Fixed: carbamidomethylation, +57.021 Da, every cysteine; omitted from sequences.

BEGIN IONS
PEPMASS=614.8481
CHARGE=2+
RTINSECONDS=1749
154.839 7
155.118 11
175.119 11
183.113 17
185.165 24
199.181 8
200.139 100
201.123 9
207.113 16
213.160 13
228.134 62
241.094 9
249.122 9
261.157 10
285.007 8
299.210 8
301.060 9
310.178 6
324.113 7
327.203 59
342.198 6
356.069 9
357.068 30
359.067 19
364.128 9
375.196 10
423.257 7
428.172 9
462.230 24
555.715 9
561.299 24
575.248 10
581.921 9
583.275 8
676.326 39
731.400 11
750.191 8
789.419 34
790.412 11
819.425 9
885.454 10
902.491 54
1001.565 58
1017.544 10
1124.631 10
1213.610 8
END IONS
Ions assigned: y2 +NK = 261.16, y3 +N = 375.20, y4 +S = 462.23, y5 +V = 561.30, y6 +D = 676.33, y7 +L = 789.42, y8 +L = 902.49, y9 +V = 1001.57, b2 +NL = 228.13, b3 +V = 327.20, b3-NH3 = 310.18, b4-NH3 = 423.26, a2 = 200.14, a3 = 299.21, int LV-CO = 185.17, int LV = 213.16
Top hit: NLVLLDVSNNK
Probability correct: 99%
Runners-up: none found
Monoisotopic mass: 1227.6823 Da; Mass error: -0.5 ppm; Intensity explained: 63%; Cleavages seen: 8 of 10; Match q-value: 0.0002; Observed mass: 1227.682 Da; Order not shown by the fragments: N1-L2, N10-K11

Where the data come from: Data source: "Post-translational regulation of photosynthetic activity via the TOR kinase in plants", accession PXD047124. Taxonomy: Nicotiana benthamiana. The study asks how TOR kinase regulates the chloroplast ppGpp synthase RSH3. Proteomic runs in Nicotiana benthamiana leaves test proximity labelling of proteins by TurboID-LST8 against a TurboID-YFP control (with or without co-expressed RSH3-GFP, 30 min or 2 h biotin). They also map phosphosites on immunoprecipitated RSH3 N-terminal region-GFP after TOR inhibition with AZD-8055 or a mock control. Sample details: material: leaf; treatment: biotin labelling; extract: streptavidin enrichment of biotinylated proteins. Digestion enzyme: trypsin. The peptide ions were fragmented by HCD; the mass spectrometer was Q Exactive.